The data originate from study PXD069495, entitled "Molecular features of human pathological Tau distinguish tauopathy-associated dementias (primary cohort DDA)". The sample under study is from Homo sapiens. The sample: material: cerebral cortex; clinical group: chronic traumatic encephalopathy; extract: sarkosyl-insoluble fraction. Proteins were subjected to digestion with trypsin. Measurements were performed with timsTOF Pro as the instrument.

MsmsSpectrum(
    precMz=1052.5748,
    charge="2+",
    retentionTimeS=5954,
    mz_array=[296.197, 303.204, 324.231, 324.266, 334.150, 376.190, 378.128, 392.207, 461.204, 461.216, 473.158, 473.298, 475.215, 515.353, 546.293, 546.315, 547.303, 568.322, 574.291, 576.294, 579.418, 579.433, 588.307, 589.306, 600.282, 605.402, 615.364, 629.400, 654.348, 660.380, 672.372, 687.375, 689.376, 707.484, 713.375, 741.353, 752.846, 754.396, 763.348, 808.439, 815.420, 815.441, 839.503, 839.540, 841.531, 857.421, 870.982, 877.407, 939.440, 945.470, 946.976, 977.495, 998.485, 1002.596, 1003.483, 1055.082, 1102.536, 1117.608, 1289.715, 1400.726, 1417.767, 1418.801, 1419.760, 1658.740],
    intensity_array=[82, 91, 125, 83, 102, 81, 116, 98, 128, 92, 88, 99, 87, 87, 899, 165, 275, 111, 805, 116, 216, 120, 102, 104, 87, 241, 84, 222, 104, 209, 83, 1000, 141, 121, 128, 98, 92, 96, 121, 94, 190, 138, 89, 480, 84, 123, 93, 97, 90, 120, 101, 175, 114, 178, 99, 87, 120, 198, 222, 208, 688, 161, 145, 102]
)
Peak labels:
515.353	y5+
629.400	y6+
839.540	y8+
1002.596	y9+
1117.608	y10+
1289.715	y12+
1417.767	y13+
870.982	y16++
461.204	b4+
574.291	b5+
687.375	b6+
815.441	b7+
1102.536	b10+
1400.726	y13-NH3+
546.293	a5+
324.231	internal PII
Leading candidate: VLC[+47.9847]PIIQTADYPINLAAIK, 85%
PTMs: trioxidation on C3
Chemical formula: C95H158N22O29S
Share of listed intensity explained: 50%
Backbone bonds with an ion: 10 of 18
Measured neutral mass: 2103.135 Da
Stretches of unproven order: V1-C3, T8-A9, P12-I13, L15-K19